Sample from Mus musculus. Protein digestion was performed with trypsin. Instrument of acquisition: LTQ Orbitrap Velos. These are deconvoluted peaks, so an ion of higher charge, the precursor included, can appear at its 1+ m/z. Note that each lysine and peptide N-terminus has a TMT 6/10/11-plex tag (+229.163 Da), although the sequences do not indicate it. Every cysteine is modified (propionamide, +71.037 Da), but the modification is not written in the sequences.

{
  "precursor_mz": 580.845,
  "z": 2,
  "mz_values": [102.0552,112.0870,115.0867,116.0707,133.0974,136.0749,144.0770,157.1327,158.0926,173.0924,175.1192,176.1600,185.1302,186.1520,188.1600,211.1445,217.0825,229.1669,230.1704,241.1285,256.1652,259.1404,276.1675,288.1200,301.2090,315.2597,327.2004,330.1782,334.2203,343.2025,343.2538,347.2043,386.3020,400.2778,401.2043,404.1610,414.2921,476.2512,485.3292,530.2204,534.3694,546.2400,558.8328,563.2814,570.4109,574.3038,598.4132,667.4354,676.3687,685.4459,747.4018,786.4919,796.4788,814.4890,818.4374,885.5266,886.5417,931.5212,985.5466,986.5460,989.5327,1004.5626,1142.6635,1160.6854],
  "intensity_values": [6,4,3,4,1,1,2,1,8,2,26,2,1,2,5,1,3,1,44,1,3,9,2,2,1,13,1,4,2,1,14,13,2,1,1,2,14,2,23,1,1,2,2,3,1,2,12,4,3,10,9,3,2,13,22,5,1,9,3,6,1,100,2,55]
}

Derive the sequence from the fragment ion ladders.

The neutral mass calculated from the precursor m/z 580.845 and charge 2+ is 1159.675 Da.

Reading the y ions from the C-terminus, with water plus a proton (19.018) as the start:
y1 175.1192: +156.1014 = R
y2 276.1675: +101.0483 = T
y3 347.2043: +71.0368 = A
y4 476.2512: +129.0469 = E
y5 563.2814: +87.0302 = S
y6 676.3687: +113.0873 = L/I
y7 747.4018: +71.0331 = A
y8 818.4374: +71.0356 = A
From the last y ion up to MH+: 342.25 = L/I with the terminal +229.16

b series read N-terminus first; origin at a proton (1.007):
b1 343.2538: +342.2465 = L/I with the terminal +229.16
b2 414.2921: +71.0383 = A
b3 485.3292: +71.0371 = A
b4 598.4132: +113.0840 = L/I
b5 685.4459: +87.0327 = S
b6 814.4890: +129.0431 = E
b7 885.5266: +71.0376 = A
From the end of the b ladder to the whole peptide (MH+, less water): 257.15 = a gap consistent with R + T

The match is the peptide LAAISEATR. Its calculated mass is 1159.676 Da. Telling L from I takes more than these masses.

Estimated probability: 0.99
Interpreted peaks:
175.1192  y1
276.1675  y2
347.2043  y3
476.2512  y4
563.2814  y5
676.3687  y6
747.4018  y7
818.4374  y8
343.2538  b1
414.2921  b2
485.3292  b3
598.4132  b4
685.4459  b5
814.4890  b6
885.5266  b7
158.0926  y1-17
259.1404  y2-17
330.1782  y3-17
667.4354  b5-18
796.4788  b6-18
315.2597  a1
786.4919  a6
1160.6854  precursor
157.1327  AI-28 internal
173.0924  AT internal
185.1302  AI internal
217.0825  SE internal
256.1652  AAI internal
288.1200  SEA internal
401.2043  AISE internal
102.0552  imm. E
112.0870  imm. R-17
230.1704  cleaved tag